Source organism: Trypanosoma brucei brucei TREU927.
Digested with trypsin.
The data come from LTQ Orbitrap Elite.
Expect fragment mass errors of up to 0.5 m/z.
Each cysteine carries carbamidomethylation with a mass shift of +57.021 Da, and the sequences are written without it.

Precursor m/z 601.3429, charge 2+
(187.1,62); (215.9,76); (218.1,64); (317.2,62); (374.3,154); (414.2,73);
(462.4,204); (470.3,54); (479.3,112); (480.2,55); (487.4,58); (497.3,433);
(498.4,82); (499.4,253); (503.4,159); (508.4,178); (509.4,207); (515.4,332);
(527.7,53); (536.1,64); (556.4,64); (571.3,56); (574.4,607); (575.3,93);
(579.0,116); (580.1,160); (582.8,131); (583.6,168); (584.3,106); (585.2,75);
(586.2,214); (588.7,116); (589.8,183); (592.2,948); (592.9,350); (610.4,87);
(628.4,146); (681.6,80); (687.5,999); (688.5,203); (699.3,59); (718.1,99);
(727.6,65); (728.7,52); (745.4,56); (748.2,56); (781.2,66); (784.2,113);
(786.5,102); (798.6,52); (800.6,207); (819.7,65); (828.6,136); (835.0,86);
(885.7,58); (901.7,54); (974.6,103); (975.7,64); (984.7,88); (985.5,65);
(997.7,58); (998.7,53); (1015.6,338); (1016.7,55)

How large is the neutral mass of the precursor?
The value is 1200.671 Da, the product of (m/z − 1.00728) and 2.

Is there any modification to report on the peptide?
No, there is none to report.

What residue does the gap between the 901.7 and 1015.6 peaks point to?
Gap: 113.9 | Match: asparagine (N) | Residue mass: 114.0

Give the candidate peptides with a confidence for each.
* SVNTLIAEGVAK - very high

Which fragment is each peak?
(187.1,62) b2; (215.9,76) n/a; (218.1,64) y2; (317.2,62) y3; (374.3,154) y4; (414.2,73) n/a;
(462.4,204) n/a; (470.3,54) n/a; (479.3,112) n/a; (480.2,55) n/a; (487.4,58) a5; (497.3,433) b5-H2O;
(498.4,82) n/a; (499.4,253) y10-H2O^2+; (503.4,159) y5; (508.4,178) y10^2+; (509.4,207) n/a; (515.4,332) b5;
(527.7,53) n/a; (536.1,64) n/a; (556.4,64) y6-H2O; (571.3,56) n/a; (574.4,607) y6; (575.3,93) y6 13C;
(579.0,116) n/a; (580.1,160) n/a; (582.8,131) n/a; (583.6,168) n/a; (584.3,106) n/a; (585.2,75) n/a;
(586.2,214) n/a; (588.7,116) n/a; (589.8,183) n/a; (592.2,948) p-H2O^2+; (592.9,350) n/a; (610.4,87) b6-H2O;
(628.4,146) b6; (681.6,80) n/a; (687.5,999) y7; (688.5,203) y7 13C; (699.3,59) b7; (718.1,99) n/a;
(727.6,65) n/a; (728.7,52) n/a; (745.4,56) n/a; (748.2,56) n/a; (781.2,66) n/a; (784.2,113) n/a;
(786.5,102) n/a; (798.6,52) n/a; (800.6,207) y8; (819.7,65) n/a; (828.6,136) b8; (835.0,86) n/a;
(885.7,58) b9; (901.7,54) y9; (974.6,103) n/a; (975.7,64) n/a; (984.7,88) b10; (985.5,65) b10 13C;
(997.7,58) y10-H2O; (998.7,53) n/a; (1015.6,338) y10; (1016.7,55) y10 13C

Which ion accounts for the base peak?
Assignment for m/z 687.5: y7, i.e. the last 7 residues (IAEGVAK), charge 1+.